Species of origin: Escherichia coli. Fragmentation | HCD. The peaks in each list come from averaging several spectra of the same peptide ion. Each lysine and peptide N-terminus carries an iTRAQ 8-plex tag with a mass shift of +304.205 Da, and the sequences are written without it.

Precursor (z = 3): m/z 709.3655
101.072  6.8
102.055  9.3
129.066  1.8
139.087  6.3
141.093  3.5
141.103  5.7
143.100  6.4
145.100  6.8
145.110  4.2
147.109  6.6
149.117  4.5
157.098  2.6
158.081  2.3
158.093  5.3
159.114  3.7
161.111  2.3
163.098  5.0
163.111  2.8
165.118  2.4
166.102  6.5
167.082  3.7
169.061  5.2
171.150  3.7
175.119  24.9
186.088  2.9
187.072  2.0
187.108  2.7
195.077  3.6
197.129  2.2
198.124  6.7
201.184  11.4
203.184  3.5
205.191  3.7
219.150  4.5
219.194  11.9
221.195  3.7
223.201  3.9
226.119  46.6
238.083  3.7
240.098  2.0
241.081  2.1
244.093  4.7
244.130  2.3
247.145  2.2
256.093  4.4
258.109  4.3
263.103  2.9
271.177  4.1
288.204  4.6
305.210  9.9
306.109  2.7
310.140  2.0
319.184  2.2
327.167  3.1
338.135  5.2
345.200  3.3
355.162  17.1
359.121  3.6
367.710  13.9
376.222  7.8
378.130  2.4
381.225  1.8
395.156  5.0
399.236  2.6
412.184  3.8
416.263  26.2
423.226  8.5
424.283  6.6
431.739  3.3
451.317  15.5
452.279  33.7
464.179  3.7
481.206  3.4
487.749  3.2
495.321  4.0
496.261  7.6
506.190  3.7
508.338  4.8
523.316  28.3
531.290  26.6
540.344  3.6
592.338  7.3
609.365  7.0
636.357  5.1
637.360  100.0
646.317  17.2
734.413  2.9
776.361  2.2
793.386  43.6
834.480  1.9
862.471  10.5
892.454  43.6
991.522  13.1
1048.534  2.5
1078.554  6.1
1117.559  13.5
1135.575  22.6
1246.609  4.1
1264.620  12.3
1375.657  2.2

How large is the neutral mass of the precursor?
2125.075 Da [(m/z − 1.00728) × 3].

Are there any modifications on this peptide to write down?
No.

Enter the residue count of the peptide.
The peptide has 16 residues.

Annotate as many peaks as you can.
175.119	y1 +R
288.204	y2 +I
416.263	y3 +Q
531.290	y4 +D
646.317	y5 +D
793.386	y6 +F
892.454	y7 +V
496.261	y8^2 +V
1078.554	y9 +S
1264.620	y11 +EG
452.279	b1 +F
523.316	b2 +A
637.360	b3 +N
734.413	b4 +P
862.471	b5 +Q
991.522	b6 +E
1048.534	b7 +G
1135.575	b8 +S
158.093	y1-NH3
271.177	y2-NH3
399.236	y3-NH3
776.361	y6-NH3
487.749	y8-NH3^2
1246.609	y11-H2O
1375.657	y12-NH3
1117.559	b8-H2O
424.283	a1
495.321	a2
609.365	a3
834.480	a5
159.114	int SV-CO
169.061	int EG-H2O
186.088	int AN
187.072	int EG
187.108	int SV
198.124	int PQ-CO
219.150	int VF-CO
226.119	int PQ
240.098	int QE-H2O
244.093	int DQ
244.130	int GSV
247.145	int VF
258.109	int QE
263.103	int FD
355.162	int PQE
359.121	int DDQ
378.130	int FDD
412.184	int PQEG
506.190	int FDDQ
101.072	immonium Q
102.055	immonium E
305.210	intact tag

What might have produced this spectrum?
FANPQEGSVVFDDQIR 99%

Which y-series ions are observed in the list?
y1, y2, y3, y4, y5, y6, y7, y8, y9 and y11.

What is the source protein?
Glutamate--tRNA ligase (gltX, P04805), residues 142 to 157.

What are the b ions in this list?
b1, b2, b3, b4, b5, b6, b7 and b8.